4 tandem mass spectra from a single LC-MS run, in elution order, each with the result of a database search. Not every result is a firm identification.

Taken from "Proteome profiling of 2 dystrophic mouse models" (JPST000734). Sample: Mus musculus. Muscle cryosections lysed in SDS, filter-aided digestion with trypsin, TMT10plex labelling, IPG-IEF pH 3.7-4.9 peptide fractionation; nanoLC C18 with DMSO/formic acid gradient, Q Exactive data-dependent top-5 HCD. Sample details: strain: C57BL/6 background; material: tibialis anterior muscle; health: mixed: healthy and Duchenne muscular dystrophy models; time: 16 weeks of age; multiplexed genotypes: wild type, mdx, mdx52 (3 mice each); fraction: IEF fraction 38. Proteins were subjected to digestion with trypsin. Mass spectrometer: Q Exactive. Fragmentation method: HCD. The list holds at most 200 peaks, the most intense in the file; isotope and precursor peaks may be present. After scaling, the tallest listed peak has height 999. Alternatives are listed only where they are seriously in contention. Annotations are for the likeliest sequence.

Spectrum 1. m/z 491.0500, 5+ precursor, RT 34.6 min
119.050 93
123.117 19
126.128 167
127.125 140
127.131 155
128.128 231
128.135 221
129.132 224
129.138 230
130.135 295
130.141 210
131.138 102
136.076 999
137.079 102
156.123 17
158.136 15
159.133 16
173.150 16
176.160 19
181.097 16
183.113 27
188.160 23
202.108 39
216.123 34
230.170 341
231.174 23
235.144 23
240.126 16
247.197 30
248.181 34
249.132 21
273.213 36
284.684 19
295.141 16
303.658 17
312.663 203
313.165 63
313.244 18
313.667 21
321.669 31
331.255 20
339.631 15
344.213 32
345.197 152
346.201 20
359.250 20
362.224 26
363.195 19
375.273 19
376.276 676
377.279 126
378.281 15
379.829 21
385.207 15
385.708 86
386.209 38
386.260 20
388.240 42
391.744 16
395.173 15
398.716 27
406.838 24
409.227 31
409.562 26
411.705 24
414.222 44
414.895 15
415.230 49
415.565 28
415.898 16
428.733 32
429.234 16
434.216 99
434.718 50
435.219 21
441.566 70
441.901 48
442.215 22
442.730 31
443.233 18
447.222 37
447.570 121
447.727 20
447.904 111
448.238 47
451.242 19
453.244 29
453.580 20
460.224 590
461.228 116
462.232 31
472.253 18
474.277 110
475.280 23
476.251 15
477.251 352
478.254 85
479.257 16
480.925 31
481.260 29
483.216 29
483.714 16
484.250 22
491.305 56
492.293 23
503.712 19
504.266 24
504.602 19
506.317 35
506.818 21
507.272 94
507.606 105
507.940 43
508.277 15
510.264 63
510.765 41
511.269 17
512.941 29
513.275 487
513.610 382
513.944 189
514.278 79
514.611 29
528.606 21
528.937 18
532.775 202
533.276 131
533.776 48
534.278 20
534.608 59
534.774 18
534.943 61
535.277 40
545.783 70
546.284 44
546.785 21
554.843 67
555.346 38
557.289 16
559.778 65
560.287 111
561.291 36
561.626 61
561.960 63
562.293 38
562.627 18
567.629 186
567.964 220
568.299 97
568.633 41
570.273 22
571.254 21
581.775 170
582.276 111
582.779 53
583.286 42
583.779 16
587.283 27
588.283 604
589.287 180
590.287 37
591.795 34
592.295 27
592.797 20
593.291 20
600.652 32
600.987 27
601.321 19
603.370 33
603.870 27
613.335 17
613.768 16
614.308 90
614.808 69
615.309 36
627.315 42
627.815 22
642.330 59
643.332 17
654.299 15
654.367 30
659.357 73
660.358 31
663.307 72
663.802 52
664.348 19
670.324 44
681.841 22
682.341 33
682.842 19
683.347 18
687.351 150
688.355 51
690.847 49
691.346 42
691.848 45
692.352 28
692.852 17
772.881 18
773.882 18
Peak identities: nothing assigned
Proposed peptides: no reliable match

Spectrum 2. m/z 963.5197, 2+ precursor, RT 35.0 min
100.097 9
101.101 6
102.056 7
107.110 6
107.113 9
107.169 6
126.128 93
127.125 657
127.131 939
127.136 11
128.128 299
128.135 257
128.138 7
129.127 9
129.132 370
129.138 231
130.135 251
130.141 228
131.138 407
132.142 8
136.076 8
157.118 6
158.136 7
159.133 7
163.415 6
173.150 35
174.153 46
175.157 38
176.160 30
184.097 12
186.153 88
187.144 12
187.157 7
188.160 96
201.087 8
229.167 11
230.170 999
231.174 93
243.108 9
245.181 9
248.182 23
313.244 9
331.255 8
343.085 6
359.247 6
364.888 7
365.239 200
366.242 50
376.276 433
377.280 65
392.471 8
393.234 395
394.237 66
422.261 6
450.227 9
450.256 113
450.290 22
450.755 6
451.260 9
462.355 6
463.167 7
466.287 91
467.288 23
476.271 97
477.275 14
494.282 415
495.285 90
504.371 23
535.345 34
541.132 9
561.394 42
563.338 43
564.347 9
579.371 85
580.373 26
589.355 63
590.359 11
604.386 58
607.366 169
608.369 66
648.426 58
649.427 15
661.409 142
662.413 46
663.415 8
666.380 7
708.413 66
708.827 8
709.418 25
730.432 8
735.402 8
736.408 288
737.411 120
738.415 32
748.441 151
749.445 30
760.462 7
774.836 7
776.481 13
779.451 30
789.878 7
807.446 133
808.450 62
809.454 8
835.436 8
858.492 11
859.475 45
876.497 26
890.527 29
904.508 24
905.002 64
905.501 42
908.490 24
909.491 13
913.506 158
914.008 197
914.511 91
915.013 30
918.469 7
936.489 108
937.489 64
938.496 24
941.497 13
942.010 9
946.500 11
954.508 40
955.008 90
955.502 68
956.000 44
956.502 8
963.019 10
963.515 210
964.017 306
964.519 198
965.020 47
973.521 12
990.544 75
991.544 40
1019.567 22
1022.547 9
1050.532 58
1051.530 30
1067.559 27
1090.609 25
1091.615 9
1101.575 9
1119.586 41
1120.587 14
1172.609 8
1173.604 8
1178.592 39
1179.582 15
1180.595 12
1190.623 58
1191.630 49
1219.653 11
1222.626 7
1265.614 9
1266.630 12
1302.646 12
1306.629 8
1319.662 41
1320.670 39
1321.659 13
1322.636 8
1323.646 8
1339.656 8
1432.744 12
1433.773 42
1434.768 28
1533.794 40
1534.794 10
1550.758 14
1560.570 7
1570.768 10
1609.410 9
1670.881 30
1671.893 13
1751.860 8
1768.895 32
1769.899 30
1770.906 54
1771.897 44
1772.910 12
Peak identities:
m/z 102.056: immonium E
m/z 126.128: tag reporter
m/z 127.125: tag reporter
m/z 127.131: tag reporter
m/z 127.136: tag reporter
m/z 128.128: tag reporter
m/z 128.135: tag reporter
m/z 128.138: tag reporter
m/z 129.127: tag reporter
m/z 129.132: tag reporter
m/z 129.138: tag reporter
m/z 130.135: tag reporter
m/z 130.141: tag reporter
m/z 131.138: tag reporter
m/z 132.142: tag reporter 13C
m/z 136.076: immonium Y
m/z 201.087: int. EA
m/z 230.170: intact tag
m/z 231.174: intact tag 13C
m/z 243.108: int. NQ
m/z 359.247: y1-NH3
m/z 365.239: a1
m/z 366.242: a1 13C
m/z 376.276: y1
m/z 377.280: y1 13C
m/z 393.234: b1
m/z 394.237: b1 13C
m/z 466.287: a2
m/z 467.288: a2 13C
m/z 476.271: b2-H2O
m/z 477.275: b2-H2O 13C
m/z 494.282: b2
m/z 495.285: b2 13C
m/z 579.371: a3
m/z 580.373: a3 13C
m/z 589.355: b3-H2O
m/z 590.359: b3-H2O 13C
m/z 604.386: y2
m/z 607.366: b3
m/z 608.369: b3 13C
m/z 661.409: y3
m/z 662.413: y3 13C
m/z 663.415: y3 13C2
m/z 708.413: a4
m/z 709.418: a4 13C
m/z 730.432: y4-H2O
m/z 736.408: b4
m/z 737.411: b4 13C
m/z 738.415: b4 13C2
m/z 748.441: y4
m/z 749.445: y4 13C
m/z 779.451: a5
m/z 807.446: b5
m/z 808.450: b5 13C
m/z 809.454: b5 13C2
m/z 858.492: y5-H2O
m/z 859.475: y5-NH3
m/z 876.497: y5
m/z 908.490: a6
m/z 909.491: a6 13C
m/z 918.469: b6-H2O
m/z 936.489: b6
m/z 937.489: b6 13C
m/z 938.496: b6 13C2
m/z 954.508: prec-H2O++
m/z 955.008: prec-NH3++
m/z 955.502: prec-NH3++ 13C
m/z 956.000: prec-NH3++ 13C2
m/z 956.502: prec-NH3++ 13C3
m/z 963.515: prec++
m/z 964.017: prec++ 13C
m/z 964.519: prec++ 13C2
m/z 965.020: prec++ 13C3
m/z 973.521: y6-NH3
m/z 990.544: y6
m/z 991.544: y6 13C
m/z 1050.532: b7
m/z 1051.530: b7 13C
m/z 1101.575: y7-H2O
m/z 1119.586: y7
m/z 1120.587: y7 13C
m/z 1172.609: y8-H2O
m/z 1173.604: y8-NH3
m/z 1178.592: b8
m/z 1190.623: y8
m/z 1191.630: y8 13C
m/z 1265.614: b9
m/z 1302.646: y9-NH3
m/z 1319.662: y9
m/z 1320.670: y9 13C
m/z 1322.636: b10
m/z 1323.646: b10 13C
m/z 1432.744: y10
m/z 1533.794: y11
m/z 1534.794: y11 13C
m/z 1550.758: b11
Proposed peptides: {"[TMT6plex]-YTIEAENQSGK[Succinyl]K[TMT6plex]": "90%"}
Chemical formula: C78[13C]8H138N18[15N]2O29 | Share of listed intensity explained: 83% | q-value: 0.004 | Species: Mus musculus

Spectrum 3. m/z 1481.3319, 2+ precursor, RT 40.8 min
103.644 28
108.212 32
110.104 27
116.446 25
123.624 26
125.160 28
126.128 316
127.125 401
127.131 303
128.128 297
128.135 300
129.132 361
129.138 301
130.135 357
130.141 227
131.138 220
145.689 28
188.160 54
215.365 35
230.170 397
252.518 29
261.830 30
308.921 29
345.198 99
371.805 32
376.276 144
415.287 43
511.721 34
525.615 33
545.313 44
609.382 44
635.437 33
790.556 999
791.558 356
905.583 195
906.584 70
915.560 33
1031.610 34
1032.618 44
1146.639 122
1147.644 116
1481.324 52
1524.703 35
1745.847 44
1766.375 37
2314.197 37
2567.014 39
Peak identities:
m/z 126.128: tag reporter
m/z 127.125: tag reporter
m/z 127.131: tag reporter
m/z 128.128: tag reporter
m/z 128.135: tag reporter
m/z 129.132: tag reporter
m/z 129.138: tag reporter
m/z 130.135: tag reporter
m/z 130.141: tag reporter
m/z 131.138: tag reporter
m/z 230.170: intact tag
m/z 345.198: b1
m/z 376.276: y1
m/z 415.287: int. GK[TMT6plex]
m/z 545.313: b3
m/z 790.556: y3
m/z 791.558: y3 13C
m/z 905.583: y4
m/z 906.584: y4 13C
m/z 1031.610: b5
m/z 1032.618: b5 13C
m/z 1146.639: b6
m/z 1147.644: b6 13C
Proposed peptides: {"[TMT6plex]-DVTK[TMT6plex]EDQGEYSFVVDGK[TMT6plex]K[TMT6plex] selected as M+1": "90%"}
Chemical formula: C121[13C]16H218N26[15N]4O41 | Share of listed intensity explained: 87% | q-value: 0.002 | Species: Mus musculus

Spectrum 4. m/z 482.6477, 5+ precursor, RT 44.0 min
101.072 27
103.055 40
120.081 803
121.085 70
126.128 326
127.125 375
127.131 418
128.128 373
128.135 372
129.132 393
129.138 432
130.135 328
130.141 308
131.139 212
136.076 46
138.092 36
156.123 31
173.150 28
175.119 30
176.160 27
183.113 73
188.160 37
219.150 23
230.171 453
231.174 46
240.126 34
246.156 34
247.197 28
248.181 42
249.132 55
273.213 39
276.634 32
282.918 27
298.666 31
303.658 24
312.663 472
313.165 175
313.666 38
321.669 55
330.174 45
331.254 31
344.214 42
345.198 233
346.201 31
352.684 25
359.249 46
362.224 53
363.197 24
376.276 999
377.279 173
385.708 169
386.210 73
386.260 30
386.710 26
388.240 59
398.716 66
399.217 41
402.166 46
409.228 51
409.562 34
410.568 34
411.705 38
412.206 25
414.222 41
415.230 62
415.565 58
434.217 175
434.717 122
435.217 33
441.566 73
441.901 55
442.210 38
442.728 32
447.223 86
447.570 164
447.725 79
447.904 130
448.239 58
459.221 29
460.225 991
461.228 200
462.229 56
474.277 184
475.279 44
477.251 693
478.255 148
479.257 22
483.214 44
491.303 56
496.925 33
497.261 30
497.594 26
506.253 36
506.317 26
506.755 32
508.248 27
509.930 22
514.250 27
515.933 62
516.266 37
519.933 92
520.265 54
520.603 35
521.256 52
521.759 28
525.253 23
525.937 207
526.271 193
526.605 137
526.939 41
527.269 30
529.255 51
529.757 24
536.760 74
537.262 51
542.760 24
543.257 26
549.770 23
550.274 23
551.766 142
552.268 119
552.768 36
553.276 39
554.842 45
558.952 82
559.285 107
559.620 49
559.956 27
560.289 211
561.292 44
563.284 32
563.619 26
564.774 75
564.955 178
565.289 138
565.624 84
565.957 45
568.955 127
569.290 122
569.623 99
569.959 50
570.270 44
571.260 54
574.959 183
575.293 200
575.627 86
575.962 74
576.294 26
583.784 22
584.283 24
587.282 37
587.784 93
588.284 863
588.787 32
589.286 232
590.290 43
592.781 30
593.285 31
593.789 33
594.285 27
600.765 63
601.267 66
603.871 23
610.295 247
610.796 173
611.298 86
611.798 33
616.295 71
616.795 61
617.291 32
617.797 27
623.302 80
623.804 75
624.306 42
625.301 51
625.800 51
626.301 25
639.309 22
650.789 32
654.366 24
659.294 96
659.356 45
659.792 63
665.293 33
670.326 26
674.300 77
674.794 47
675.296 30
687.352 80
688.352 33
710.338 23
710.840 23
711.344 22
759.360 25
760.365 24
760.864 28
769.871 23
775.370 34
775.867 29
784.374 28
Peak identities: nothing assigned
Proposed peptides: unassigned